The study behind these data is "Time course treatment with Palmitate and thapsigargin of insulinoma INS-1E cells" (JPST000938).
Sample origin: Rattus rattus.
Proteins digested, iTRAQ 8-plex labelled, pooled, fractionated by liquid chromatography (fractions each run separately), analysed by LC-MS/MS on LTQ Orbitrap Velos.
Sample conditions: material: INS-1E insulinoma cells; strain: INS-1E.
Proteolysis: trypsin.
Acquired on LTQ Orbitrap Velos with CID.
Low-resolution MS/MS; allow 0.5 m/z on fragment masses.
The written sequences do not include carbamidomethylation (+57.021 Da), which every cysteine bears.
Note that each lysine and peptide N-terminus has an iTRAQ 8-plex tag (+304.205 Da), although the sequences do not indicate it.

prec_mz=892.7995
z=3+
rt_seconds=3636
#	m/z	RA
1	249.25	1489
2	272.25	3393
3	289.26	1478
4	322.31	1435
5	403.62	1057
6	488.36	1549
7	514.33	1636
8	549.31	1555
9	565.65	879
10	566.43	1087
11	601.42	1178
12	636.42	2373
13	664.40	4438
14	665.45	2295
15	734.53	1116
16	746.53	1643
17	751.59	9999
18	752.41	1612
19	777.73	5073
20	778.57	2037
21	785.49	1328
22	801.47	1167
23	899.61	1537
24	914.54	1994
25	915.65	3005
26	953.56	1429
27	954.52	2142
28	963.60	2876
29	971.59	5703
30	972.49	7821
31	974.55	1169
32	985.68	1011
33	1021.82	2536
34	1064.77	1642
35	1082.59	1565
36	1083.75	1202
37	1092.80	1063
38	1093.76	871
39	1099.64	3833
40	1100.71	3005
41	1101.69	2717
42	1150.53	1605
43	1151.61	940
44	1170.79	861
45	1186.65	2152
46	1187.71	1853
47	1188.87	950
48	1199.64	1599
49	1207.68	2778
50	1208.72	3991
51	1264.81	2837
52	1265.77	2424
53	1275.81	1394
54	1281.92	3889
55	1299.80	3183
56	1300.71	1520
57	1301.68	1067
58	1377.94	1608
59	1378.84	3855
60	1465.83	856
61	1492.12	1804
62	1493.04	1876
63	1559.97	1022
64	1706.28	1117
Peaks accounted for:
y(2)-NH3+ 272.25
y(2)+ 289.26
y(4)+ 549.31
b(2)+ 565.65
a(3)+ 636.42
y(5)+ 664.40
y(5)+ iso1 665.45
y(6)-NH3+ 734.53
y(6)+ 751.59
y(6)+ iso1 752.41
b(4)+ 777.73
b(4)+ iso1 778.57
y(7)+ 914.54
y(8)-H2O+ 953.56
y(8)-NH3+ or b(15)-H2O++ 954.52
b(15)++ 963.60
y(8)+ 971.59
b(6)+ 1021.82
b(17)++ or a(7)+ 1064.77
y(9)-NH3+ 1082.59
y(9)-NH3+ iso1 1083.75
b(7)+ 1092.80
b(7)+ iso1 1093.76
y(9)+ 1099.64
y(9)+ iso1 1100.71
y(10)+ 1186.65
y(10)+ iso1 1187.71
b(8)+ 1207.68
b(9)+ 1264.81
b(9)+ iso1 1265.77
y(11)+ 1299.80
y(11)+ iso1 1300.71
b(10)+ 1377.94
b(12)-H2O+ 1559.97
Match: FLVLDEADGLLSQGYSDFINR (99%)
Modified residues: only the fixed ones
Chemical formula: C114[13C]7H186N29[15N]O38
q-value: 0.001
From protein: ATP-dependent RNA helicase DDX1 (Ddx1, Q641Y8)
Location: 366-386
Measured neutral mass: 2675.377 Da
Stretches of unproven order: F1-L2, V3-L4, D5-E6, F18-I19, N20-R21